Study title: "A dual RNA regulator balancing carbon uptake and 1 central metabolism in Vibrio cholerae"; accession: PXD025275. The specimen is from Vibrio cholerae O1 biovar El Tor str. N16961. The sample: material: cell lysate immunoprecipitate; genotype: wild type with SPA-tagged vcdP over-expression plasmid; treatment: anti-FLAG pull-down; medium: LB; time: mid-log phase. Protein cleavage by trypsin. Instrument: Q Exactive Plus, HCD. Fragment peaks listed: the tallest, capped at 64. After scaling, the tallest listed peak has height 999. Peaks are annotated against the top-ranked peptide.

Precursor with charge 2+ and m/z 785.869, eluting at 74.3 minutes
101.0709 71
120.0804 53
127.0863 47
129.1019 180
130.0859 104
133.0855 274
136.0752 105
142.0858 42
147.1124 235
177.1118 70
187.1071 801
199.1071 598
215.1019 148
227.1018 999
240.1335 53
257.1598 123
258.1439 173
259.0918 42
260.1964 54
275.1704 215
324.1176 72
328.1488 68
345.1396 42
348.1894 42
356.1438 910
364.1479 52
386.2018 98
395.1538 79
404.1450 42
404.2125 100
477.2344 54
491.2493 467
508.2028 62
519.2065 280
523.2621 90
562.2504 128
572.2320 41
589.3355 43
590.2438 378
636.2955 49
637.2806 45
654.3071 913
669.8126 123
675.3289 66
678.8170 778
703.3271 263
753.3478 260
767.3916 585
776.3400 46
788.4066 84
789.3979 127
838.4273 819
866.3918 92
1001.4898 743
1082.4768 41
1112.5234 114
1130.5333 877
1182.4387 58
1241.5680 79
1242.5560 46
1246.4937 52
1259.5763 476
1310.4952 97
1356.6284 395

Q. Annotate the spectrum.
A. 101.0709 is immonium Q; 129.1019 is y1-H2O; 130.0859 is y1-NH3; 136.0752 is immonium Y; 147.1124 is y1; 187.1071 is a2; 199.1071 is int PE-CO; 215.1019 is b2; 227.1018 is int PE; 257.1598 is y2-H2O; 258.1439 is y2-NH3; 259.0918 is int EE; 275.1704 is y2; 345.1396 is int SEQ; 348.1894 is int YAI; 356.1438 is int PEE; 364.1479 is int EYA; 386.2018 is y3-H2O; 404.2125 is y3; 477.2344 is int EYAI; 491.2493 is y4; 508.2028 is int YSEQ; 519.2065 is int PEEY; 590.2438 is int PEEYA; 636.2955 is y5-H2O; 637.2806 is y5-NH3; 654.3071 is y5; 669.8126 is y11-H2O^2; 678.8170 is y11^2; 703.3271 is int PEEYAI; 767.3916 is y6; 838.4273 is y7; 1001.4898 is y8; 1112.5234 is y9-H2O; 1130.5333 is y9; 1241.5680 is y10-H2O; 1242.5560 is y10-NH3; 1259.5763 is y10; 1356.6284 is y11

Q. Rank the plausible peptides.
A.
1. DVPEEYAIYSEQK, confident